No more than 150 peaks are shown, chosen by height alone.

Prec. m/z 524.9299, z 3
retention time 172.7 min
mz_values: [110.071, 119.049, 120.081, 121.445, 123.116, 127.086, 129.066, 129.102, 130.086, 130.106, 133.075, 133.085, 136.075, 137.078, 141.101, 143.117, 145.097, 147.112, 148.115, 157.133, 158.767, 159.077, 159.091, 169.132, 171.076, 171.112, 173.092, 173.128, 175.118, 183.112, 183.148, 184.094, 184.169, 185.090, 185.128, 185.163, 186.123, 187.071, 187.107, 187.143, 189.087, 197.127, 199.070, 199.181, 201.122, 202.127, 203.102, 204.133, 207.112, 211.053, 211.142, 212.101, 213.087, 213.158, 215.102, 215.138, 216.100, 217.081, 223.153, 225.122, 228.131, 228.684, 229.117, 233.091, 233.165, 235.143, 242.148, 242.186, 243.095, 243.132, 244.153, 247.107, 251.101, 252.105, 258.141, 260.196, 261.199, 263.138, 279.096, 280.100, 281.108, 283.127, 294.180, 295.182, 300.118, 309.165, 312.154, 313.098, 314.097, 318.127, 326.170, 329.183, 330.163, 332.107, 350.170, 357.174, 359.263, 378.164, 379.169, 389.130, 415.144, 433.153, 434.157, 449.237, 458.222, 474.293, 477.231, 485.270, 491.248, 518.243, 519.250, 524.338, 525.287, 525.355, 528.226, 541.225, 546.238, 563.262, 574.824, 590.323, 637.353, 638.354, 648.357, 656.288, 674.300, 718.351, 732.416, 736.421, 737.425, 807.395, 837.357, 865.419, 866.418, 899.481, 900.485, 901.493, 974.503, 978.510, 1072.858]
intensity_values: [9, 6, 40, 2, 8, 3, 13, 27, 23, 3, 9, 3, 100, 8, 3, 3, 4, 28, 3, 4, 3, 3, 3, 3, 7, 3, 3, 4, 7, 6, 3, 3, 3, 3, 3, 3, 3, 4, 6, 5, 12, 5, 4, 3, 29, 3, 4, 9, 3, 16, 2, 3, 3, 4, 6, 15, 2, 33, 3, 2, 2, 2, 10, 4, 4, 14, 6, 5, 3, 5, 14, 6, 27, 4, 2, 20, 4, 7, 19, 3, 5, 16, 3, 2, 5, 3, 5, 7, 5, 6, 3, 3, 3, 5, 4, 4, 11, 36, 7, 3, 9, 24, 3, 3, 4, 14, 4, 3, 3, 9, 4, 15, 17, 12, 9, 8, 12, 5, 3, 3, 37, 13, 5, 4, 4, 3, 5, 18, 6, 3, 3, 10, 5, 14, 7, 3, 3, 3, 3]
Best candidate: TDTDLQYVYDVLK
Est. probability: 99%
Lower-ranked matches: nothing close
Modifications: none
Chemical formula: C71H109N15O25
Monoisotopic mass: 1571.7719 Da
Precursor error: -2.6 ppm
Explained intensity: 50%
Bonds covered: 12 of 12
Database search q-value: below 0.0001
Source protein: Serotransferrin (tfa, B8JL43)
Residues: 261-273
Observed mass: 1571.768 Da
Stretches of unproven order: none
Assignments: 136.075: imm. Y, 637.353: y5+, 378.164: int(VYD), 217.081: b2+, 147.112: y1+, 129.102: y1-H2O+, 433.153: b4+, 130.086: y1-NH3+, 260.196: y2+, 736.421: y6+, 899.481: y7+, 474.293: y4+, 638.354: y5+ 13C, 189.087: a2+, 546.238: b5+, 359.263: y3+, 518.243: a5+, 528.226: b5-H2O+, 415.144: b4-H2O+, 541.225: int(YVYD), 137.078: imm. Y 13C, 379.169: int(VYD) 13C, 900.485: y7+ 13C, 737.425: y6+ 13C, 318.127: b3+, 332.107: int(DTD), 242.186: y2-H2O+, 314.097: int(DTD-H2O), 312.154: int(TDL-H2O), 300.118: b3-H2O+, 357.174: int(DLQ), 477.231: int(VYDV), 199.070: b2-H2O+, 458.222: int(TDLQ), 674.300: b6+, 519.250: a5+ 13C, 261.199: y2+ 13C, 656.288: b6-H2O+, 434.157: b4+ 13C, 491.248: y12+++, 837.357: b7+, 901.493: y7+ 13C2, 330.163: int(TDL), 148.115: y1+ 13C, 130.106: y1-H2O+ 13C

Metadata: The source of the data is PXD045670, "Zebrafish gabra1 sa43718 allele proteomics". The sample material stems from Danio rerio. Conditions of this sample: material: whole brain homogenate. The proteins underwent trypsin digestion. Recorded on Q Exactive.